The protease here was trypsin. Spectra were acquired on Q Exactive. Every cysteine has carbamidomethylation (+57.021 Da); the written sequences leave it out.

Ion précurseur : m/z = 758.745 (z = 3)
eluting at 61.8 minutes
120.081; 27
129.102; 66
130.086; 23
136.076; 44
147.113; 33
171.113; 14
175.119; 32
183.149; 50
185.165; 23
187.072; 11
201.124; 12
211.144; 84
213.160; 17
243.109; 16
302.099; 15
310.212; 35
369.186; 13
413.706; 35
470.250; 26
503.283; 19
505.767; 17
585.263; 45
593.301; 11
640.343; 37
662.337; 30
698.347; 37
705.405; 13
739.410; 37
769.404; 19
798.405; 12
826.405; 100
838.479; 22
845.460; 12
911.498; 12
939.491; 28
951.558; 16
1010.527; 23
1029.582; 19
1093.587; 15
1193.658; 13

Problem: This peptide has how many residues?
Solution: 21 residues long.

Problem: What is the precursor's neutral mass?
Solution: 2273.213 Da, calculated as (m/z − 1.00728) × 3.

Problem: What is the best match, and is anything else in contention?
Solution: RPDSELQLAAGNALVVHENLK, 0.99

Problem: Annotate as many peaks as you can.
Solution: b7+ 826.405, y1-H2O+ 129.102, b5+ 585.263, b6+ 698.347, y5+ 640.343, y6+ 739.410, b7++ 413.706, y1+ 147.113, b13++ 662.337, b8+ 939.491, b8++ 470.250, internal LV-CO 185.165, y1-NH3+ 130.086, b9+ 1010.527, y7+ 838.479, y4+ 503.283, b9++ 505.767, internal LV 213.160, y8+ 951.558, internal AGN 243.109, y11+ 1193.658, b3+ 369.186, a8+ 911.498, a7+ 798.405

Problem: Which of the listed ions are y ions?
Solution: y1, y4, y5, y6, y7, y8 and y11.

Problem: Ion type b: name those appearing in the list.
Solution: b3, b5, b6, b7, b8, b9 and b13.

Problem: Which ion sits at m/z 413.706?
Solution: m/z 413.706 corresponds to b7++, i.e. the first 7 residues (RPDSELQ), charge 2+.

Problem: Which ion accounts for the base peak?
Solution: What appears at m/z 826.405 is b7+, namely the first 7 residues (RPDSELQ), charge 1+.